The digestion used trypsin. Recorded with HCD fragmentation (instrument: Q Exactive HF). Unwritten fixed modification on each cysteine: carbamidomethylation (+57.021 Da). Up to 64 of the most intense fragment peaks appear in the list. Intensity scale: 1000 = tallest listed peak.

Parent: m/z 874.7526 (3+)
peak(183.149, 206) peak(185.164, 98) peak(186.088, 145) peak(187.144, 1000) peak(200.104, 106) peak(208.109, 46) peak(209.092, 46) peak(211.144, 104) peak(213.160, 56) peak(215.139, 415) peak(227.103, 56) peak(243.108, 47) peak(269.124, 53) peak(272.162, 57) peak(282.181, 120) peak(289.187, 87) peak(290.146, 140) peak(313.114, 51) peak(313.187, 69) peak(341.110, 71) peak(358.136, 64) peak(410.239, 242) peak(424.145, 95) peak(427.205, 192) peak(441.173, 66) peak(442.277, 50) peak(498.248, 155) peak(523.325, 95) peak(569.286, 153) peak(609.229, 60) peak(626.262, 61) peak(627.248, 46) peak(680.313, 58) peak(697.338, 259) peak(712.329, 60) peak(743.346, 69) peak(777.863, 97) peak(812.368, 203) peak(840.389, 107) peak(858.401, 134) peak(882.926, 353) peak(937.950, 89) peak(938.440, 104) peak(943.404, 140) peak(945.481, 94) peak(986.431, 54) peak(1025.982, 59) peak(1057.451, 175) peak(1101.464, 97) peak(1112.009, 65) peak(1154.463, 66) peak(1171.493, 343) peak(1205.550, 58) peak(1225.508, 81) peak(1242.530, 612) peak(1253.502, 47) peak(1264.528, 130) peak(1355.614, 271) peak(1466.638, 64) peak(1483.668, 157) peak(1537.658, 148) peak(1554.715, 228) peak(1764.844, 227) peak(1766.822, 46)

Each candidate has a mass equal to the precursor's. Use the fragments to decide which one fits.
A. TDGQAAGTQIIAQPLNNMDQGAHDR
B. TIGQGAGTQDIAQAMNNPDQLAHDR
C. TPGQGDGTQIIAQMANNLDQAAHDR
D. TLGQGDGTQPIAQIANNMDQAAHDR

It's D: TLGQGDGTQPIAQIANNMDQAAHDR. A count of matched b and y ions gives 4 for A, 6 for B, 10 for C and 21 for D.

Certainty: 99%
Explained peaks:
290.146 y2
427.205 y3
498.248 y4
569.286 y5
697.338 y6
812.368 y7
943.404 y8
1057.451 y9
1171.493 y10
1242.530 y11
1355.614 y12
1483.668 y13
1554.715 y14
777.863 y14^2
1764.844 y16
882.926 y16^2
1025.982 y19^2
1112.009 y21^2
215.139 b2
272.162 b3
858.401 b9
680.313 y6-NH3
1154.463 y10-NH3
1225.508 y11-NH3
1466.638 y13-NH3
937.950 y17-H2O^2
712.329 b8-H2O
840.389 b9-H2O
187.144 a2
183.149 internal PI-CO
186.088 internal GQ
200.104 internal AQ
211.144 internal PI
243.108 internal GQG
282.181 internal PIA
313.187 internal IAQ
358.136 internal GQGD
410.239 internal QPIA
523.325 internal PIAQI